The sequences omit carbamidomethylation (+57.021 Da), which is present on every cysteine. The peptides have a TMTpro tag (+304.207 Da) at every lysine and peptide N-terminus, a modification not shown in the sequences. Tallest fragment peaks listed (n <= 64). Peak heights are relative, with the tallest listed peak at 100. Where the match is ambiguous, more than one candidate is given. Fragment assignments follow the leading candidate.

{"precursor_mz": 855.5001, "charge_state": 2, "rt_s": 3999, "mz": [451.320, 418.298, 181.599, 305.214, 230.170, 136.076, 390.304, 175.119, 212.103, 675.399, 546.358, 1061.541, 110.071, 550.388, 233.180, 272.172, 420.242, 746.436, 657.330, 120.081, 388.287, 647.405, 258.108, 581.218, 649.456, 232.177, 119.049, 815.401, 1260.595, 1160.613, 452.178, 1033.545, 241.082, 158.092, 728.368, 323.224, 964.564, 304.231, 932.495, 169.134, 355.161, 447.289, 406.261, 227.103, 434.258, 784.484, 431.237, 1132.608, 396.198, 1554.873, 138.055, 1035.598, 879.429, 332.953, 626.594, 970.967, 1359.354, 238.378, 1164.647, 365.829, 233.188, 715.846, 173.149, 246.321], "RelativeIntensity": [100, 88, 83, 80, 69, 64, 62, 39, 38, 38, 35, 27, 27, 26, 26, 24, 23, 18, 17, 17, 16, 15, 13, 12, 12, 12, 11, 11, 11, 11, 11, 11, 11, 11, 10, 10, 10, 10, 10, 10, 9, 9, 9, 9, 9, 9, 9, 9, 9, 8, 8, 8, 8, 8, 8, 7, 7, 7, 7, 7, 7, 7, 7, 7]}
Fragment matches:
| m/z | ion |
|---|---|
| 258.11 | int(EAG) |
| 305.21 | intact tag |
| 390.30 | a1 |
| 418.30 | b1 |
| 451.32 | y1 |
| 546.36 | b2 |
| 550.39 | y2 |
| 647.41 | a3 |
| 649.46 | y3 |
| 675.40 | b3 |
| 746.44 | b4 |
| 932.50 | b6 |
| 964.56 | y6 |
| 1033.55 | a7 |
| 1035.60 | y7 |
| 1061.54 | b7 |
| 1160.61 | b8 |
| 1164.65 | y8 |
Putative peptide: IQEAGT[Formyl]EVVK
ID confidence: 0.90
Modified residues: formylation on T6
Elemental formula: C63[13C]14H130N14[15N]4O24
Mass error: +0.0 ppm
Share of listed intensity explained: 43%
Bond coverage: 8 of 9
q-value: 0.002
Protein: Malate dehydrogenase, mitochondrial (Mdh2, P08249)
Location: 230-239
Taxon: Mus musculus
Neutral mass: 1708.986 Da

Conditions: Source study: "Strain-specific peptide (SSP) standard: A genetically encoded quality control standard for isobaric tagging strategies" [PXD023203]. The biological material was derived from Mus musculus. Experimental condition: material: liver; mixed channels: liver from 8 mouse strains (129S1/SvImJ, A/J, C57BL/6J, CAST/EiJ, NOD/ShiLtJ, NZO/HlLtJ, PWK/PhJ, WSB/EiJ). Digested with trypsin. How were the spectra acquired? On Orbitrap Eclipse, using HCD.